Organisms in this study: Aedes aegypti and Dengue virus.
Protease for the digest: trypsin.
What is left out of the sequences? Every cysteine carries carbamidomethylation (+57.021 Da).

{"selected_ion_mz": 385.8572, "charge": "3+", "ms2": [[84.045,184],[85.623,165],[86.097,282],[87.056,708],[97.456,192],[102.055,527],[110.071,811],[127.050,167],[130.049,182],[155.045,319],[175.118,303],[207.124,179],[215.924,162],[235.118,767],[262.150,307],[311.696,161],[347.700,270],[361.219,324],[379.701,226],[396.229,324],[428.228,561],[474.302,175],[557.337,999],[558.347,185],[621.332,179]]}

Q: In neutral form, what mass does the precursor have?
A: Subtract 1.00728 from the m/z and multiply the result by 3: 1154.550 Da.

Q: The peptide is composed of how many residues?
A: Residues: 10.

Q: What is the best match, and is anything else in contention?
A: NGEPHM(+15.99)IVSR
Match probability: 0.99

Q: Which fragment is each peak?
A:
84.045  imm. E-H2O
86.097  imm. L/I
87.056  a1
102.055  imm. E
110.071  imm. H
155.045  b2-NH3
175.118  y1
207.124  int. PH-CO
235.118  int. PH
262.150  y2
347.700  y6-CH4SO++
361.219  y3
379.701  y6++
396.229  y7-CH4SO++
428.228  y7++
474.302  y4
557.337  y5-CH4SO
621.332  y5

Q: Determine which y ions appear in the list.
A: y1, y2, y3, y4, y5, y6 and y7.